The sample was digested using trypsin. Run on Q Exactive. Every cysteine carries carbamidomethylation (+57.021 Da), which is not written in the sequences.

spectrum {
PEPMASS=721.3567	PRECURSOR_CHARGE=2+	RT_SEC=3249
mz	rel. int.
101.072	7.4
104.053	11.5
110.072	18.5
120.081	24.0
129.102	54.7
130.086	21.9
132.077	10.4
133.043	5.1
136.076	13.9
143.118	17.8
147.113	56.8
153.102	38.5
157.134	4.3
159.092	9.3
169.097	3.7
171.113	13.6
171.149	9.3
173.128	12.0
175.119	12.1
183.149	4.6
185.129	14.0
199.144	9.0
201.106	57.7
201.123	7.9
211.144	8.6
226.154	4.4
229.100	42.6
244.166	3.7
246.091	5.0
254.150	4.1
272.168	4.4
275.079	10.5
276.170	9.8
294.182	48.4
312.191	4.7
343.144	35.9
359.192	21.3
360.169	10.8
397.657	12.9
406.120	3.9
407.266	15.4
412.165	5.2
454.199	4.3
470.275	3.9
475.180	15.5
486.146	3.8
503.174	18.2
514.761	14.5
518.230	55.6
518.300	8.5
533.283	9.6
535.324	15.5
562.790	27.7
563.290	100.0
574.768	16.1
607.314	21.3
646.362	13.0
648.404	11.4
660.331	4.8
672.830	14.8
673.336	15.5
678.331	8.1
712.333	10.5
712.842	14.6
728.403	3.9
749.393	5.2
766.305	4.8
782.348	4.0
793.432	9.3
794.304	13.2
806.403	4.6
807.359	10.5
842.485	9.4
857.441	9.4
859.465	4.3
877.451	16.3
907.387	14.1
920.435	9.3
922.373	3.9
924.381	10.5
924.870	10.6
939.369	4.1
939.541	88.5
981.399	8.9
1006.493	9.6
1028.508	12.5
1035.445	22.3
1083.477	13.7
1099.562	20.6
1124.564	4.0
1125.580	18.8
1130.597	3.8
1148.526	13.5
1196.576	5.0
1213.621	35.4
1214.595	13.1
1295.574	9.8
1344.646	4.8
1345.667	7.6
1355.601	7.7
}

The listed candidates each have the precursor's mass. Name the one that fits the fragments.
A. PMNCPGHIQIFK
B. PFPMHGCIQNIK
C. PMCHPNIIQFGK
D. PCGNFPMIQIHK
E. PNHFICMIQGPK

A; PMNCPGHIQIFK.

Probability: 99%
Assignments: 101.072 (Q immonium) | 104.053 (M immonium) | 110.072 (H immonium) | 120.081 (F immonium) | 129.102 (y1-H2O) | 130.086 (y1-NH3) | 133.043 (C(cam) immonium) | 147.113 (y1) | 201.106 (a2) | 229.100 (b2) | 246.091 (internal MN) | 275.079 (internal NC) | 276.170 (y2-H2O) | 294.182 (y2) | 343.144 (b3) | 397.657 (b7++) | 406.120 (internal MNC) | 407.266 (y3) | 454.199 (b8++) | 470.275 (y8++) | 475.180 (a4) | 486.146 (b4-NH3) | 503.174 (b4) | 518.230 (b9++) | 518.300 (y4-NH3) | 533.283 (internal PGHIQ) | 535.324 (y4) | 574.768 (b10++) | 607.314 (y10++) | 648.404 (y5) | 672.830 (y11++) | 673.336 (y11++ M+1) | 712.842 (precursor-NH3++) | 794.304 (b7) | 842.485 (y7) | 907.387 (b8) | 939.541 (y8) | 1035.445 (b9) | 1099.562 (y9) | 1148.526 (b10) | 1196.576 (y10-NH3) | 1213.621 (y10) | 1344.646 (y11)